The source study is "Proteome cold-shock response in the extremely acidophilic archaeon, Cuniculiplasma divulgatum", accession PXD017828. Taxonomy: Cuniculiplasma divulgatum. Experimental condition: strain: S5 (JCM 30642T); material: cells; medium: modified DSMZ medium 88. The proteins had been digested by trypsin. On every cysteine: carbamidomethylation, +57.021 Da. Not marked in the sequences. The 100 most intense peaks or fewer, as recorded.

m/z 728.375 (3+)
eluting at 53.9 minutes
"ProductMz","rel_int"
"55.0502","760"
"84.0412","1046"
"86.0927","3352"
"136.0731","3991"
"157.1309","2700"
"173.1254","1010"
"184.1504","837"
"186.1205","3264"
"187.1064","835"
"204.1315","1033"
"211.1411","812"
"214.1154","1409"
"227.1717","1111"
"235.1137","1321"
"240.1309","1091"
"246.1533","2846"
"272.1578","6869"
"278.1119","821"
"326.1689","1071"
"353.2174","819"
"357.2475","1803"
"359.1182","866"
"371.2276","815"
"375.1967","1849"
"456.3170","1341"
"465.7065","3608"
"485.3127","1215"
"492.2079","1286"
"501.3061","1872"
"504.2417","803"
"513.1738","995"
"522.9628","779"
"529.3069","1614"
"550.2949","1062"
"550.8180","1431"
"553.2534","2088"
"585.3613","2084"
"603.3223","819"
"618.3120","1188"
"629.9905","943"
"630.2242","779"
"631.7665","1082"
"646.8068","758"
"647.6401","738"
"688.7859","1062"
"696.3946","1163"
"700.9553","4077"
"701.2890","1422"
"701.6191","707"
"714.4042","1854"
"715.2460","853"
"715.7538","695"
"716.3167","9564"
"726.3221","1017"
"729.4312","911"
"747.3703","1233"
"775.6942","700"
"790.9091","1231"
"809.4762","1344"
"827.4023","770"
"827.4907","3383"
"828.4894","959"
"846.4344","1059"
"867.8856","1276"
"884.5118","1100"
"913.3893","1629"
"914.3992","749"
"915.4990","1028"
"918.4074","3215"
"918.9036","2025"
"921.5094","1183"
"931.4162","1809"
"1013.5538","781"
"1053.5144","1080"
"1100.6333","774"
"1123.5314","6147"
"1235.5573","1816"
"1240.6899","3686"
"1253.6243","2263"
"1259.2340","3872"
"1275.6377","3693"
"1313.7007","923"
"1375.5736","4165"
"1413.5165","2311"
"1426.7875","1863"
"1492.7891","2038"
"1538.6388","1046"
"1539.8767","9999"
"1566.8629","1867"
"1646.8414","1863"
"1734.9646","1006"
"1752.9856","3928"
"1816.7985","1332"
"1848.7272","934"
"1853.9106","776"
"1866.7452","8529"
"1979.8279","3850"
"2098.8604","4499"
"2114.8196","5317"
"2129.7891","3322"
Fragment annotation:
| m/z | ion |
|---|---|
| 603.32 | y5 |
| 790.91 | b14²⁺ |
| 136.07 | imm(Y) |
Assignment: EVIVHRPGTEIDYAMISPR (prob. 60%); else anything else (prob. 40%)